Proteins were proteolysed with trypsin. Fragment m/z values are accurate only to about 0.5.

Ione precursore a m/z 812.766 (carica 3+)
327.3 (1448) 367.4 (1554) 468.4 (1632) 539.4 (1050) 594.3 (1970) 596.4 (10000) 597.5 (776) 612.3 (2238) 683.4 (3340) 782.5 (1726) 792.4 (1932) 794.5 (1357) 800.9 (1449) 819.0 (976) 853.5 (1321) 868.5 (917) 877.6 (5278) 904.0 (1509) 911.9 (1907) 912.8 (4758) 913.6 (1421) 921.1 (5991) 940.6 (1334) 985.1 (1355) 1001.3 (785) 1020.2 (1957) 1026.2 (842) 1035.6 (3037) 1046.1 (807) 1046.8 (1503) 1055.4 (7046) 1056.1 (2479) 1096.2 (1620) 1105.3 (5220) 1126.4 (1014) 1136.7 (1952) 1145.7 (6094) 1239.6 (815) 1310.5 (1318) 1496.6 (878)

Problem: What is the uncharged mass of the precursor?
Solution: Result 2435.276 Da; calc: (m/z − 1.00728) × 3.

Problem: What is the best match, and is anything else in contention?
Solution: NLVATIGDGTIALAWSAVSGATGYK - 99%

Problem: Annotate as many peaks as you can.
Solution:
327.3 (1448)[b_3] 367.4 (1554)[y_3] 468.4 (1632)[y_4] 539.4 (1050)[y_5] 594.3 (1970)[b_6-H2O] 596.4 (10000)[y_6] 597.5 (776)[y_6 isotope] 612.3 (2238)[b_6] 683.4 (3340)[y_7] 782.5 (1726)[y_8] 792.4 (1932)[b_16++] 794.5 (1357)[?] 800.9 (1449)[?] 819.0 (976)[?] 853.5 (1321)[y_9] 868.5 (917)[b_18-H2O++] 877.6 (5278)[b_18++] 904.0 (1509)[y_19-H2O++] 911.9 (1907)[b_19-H2O++] 912.8 (4758)[y_19++] 913.6 (1421)[?] 921.1 (5991)[b_19++] 940.6 (1334)[y_10] 985.1 (1355)[b_21++] 1001.3 (785)[?] 1020.2 (1957)[y_21++] 1026.2 (842)[?] 1035.6 (3037)[b_22++] 1046.1 (807)[?] 1046.8 (1503)[y_22-H2O++] 1055.4 (7046)[?] 1056.1 (2479)[?] 1096.2 (1620)[y_23-H2O++] 1105.3 (5220)[y_23++] 1126.4 (1014)[y_11 or b_12] 1136.7 (1952)[b_24-H2O++] 1145.7 (6094)[b_24++] 1239.6 (815)[b_13] 1310.5 (1318)[?] 1496.6 (878)[?]